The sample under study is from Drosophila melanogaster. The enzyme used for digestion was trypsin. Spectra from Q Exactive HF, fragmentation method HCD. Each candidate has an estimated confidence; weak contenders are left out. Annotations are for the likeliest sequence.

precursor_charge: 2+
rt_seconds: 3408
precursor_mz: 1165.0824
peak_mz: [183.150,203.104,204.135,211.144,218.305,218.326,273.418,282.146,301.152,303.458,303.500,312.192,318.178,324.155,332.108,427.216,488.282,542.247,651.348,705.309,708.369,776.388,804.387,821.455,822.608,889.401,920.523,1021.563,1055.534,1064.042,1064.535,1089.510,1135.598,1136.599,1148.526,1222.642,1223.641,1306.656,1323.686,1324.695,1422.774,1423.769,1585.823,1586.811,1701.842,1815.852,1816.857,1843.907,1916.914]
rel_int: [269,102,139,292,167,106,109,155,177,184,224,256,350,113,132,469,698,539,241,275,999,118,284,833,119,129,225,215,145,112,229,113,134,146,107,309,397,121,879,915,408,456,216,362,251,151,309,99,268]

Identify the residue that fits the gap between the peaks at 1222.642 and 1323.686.
The spacing comes out at 101.044. That corresponds to threonine (T), residue mass 101.048.

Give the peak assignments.
  204.135 y2 +GK
  318.178 y3 +N
  488.282 y5 +GI
  651.348 y6 +Y
  708.369 y7 +G
  821.455 y8 +L
  920.523 y9 +V
  1021.563 y10 +T
  1135.598 y11 +N
  1222.642 y12 +S
  1323.686 y13 +T
  1422.774 y14 +V
  1585.823 y15 +Y
  1815.852 y17 +DD
  1916.914 y18 +T
  1064.042 y20^2+ +PL
  203.104 b2 +TT
  301.152 y3-17
  1306.656 y13-17
  1055.534 y20-17^2+
  282.146 b3-18
  889.401 b8-18
  1089.510 b10-18
  183.150 int(PL-28)
  211.144 int(PL)
  312.192 int(TPL)
  332.108 int(TDD)
  427.216 int(PLTD)
  542.247 int(PLTDD)
  705.309 int(PLTDDY)
  1064.535 y20^2+ iso1
  1136.599 y11 iso1
  1223.641 y12 iso1
  1324.695 y13 iso1
  1423.769 y14 iso1
  1816.857 y17 iso1

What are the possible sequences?
TTPLTDDYVTSNTVLGYGINGK
ID confidence: very strong, 99%
Other possibilities: none close

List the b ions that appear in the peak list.
b2.

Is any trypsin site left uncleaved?
Missed sites: 0.

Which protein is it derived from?
MAP kinase-activated protein kinase 2 (MAPk-Ak2, P49071), residues 12 to 33; the same sequence is also encoded elsewhere (other genes: 1).

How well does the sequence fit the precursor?
Error +0.7 ppm vs. calculated m/z 1165.0815.